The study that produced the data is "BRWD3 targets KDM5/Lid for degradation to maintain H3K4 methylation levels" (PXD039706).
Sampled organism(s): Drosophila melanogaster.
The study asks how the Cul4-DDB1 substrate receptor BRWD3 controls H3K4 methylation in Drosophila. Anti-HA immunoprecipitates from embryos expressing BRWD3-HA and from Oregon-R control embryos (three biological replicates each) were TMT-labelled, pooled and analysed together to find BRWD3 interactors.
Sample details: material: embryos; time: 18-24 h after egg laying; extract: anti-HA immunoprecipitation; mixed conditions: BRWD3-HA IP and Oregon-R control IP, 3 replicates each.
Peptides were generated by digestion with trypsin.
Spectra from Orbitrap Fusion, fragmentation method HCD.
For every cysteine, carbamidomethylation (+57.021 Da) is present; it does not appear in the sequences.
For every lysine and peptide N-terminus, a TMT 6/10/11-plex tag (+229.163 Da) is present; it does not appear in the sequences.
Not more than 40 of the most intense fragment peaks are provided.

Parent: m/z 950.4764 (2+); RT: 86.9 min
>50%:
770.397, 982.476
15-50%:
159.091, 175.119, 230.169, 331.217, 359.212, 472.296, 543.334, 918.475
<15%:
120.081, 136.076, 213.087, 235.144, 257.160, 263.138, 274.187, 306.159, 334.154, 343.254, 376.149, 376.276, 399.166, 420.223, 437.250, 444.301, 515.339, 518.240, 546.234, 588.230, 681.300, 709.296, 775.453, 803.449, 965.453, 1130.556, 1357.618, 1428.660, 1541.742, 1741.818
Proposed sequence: ELAPYDPDWFYVR [high]
Mods: only the fixed ones
Formula: C89[13C]4H127N18[15N]O24
Calculated monoisotopic mass: 1898.9406 Da
Explained intensity: 96%
Cleavages seen: 9 of 12
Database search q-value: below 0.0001
Protein's organism: Drosophila melanogaster
Neutral mass: 1898.938 Da
Annotated peaks: 175.119 = y1 +R, 274.187 = y2 +V, 437.250 = y3 +Y, 770.397 = y5 +WF, 982.476 = y7 +PD, 1357.618 = y10 +PYD, 1428.660 = y11 +A, 1541.742 = y12 +L, 359.212 = b1 +E, 472.296 = b2 +L, 543.334 = b3 +A, 803.449 = b5 +PY, 918.475 = b6 +D, 1130.556 = b8 +PD, 257.160 = y2-17, 420.223 = y3-17, 965.453 = y7-17, 331.217 = a1, 444.301 = a2, 515.339 = a3, 775.453 = a5, 213.087 = internal DP, 235.144 = internal YV-28, 263.138 = internal YV, 306.159 = internal WF-28, 334.154 = internal WF, 376.149 = internal PYD, 399.166 = internal PDW, 546.234 = internal PDWF, 588.230 = internal PYDPD, 709.296 = internal PDWFY, 120.081 = imm F, 136.076 = imm Y, 159.091 = imm W, 230.169 = whole tag